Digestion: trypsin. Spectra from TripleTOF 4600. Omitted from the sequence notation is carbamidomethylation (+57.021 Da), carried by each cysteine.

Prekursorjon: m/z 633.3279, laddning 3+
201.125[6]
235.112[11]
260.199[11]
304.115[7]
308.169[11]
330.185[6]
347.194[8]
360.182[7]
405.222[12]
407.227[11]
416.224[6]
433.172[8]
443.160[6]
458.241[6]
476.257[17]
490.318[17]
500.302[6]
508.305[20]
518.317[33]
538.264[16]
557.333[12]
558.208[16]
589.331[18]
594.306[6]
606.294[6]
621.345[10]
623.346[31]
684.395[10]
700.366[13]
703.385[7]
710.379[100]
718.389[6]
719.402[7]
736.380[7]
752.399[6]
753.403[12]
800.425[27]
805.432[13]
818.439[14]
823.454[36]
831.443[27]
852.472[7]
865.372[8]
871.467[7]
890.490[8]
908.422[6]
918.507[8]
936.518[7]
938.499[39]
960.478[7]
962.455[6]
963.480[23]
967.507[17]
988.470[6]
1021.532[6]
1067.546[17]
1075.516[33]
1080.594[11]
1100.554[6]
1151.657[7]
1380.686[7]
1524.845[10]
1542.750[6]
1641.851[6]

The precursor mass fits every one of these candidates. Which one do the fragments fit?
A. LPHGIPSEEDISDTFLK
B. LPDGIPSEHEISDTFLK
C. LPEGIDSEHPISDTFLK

Choice A, LPHGIPSEEDISDTFLK. b and y ions matched: 14 for A, 7 for B and 7 for C.

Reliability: 99%
Interpreted peaks:
mz,ion
710.379,y6
938.499,y8
823.454,y7
1075.516,b10
518.317,b5
623.346,y5
831.443,b8
508.305,y4
490.318,a5
1067.546,y9
558.208,PSEED internal
538.264,b10^2+
805.432,y7-H2O
405.222,b4
407.227,b8-H2O^2+
260.199,y2
684.395,b7-H2O
304.115,SDT internal
960.478,b9
1380.686,y12
201.125,IS internal
500.302,b5-H2O
416.224,b8^2+